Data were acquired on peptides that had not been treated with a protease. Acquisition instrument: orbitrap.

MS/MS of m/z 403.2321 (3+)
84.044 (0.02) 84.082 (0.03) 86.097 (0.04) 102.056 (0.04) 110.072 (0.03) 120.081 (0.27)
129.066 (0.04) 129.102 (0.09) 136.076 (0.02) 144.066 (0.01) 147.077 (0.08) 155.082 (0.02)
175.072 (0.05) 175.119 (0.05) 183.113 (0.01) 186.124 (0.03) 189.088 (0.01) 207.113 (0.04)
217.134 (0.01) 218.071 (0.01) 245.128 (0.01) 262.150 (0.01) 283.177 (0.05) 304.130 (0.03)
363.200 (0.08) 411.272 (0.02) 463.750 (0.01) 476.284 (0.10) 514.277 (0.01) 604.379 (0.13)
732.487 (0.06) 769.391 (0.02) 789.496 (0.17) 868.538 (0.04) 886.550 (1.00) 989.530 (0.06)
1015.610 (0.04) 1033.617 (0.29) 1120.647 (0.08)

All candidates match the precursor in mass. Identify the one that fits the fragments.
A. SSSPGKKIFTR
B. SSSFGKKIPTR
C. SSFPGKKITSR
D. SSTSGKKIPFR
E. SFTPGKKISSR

C, that is, SSFPGKKITSR. The matched b and y ions number 4 for A, 4 for B, 10 for C, 4 for D and 3 for E.

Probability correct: 99%
Interpreted peaks: {"175.119": "y1", "262.150": "y2", "363.200": "y3", "476.284": "y4", "604.379": "y5", "789.496": "y7", "886.550": "y8", "1033.617": "y9", "1120.647": "y10", "175.072": "b2", "245.128": "y2-NH3", "868.538": "y8-H2O", "1015.610": "y9-H2O", "304.130": "b3-H2O", "147.077": "a2", "155.082": "internal-PG", "186.124": "internal-GK", "189.088": "internal-TS", "283.177": "internal-PGK", "411.272": "internal-PGKK", "84.082": "K-NH3 immonium", "86.097": "L/I immonium", "120.081": "F immonium"}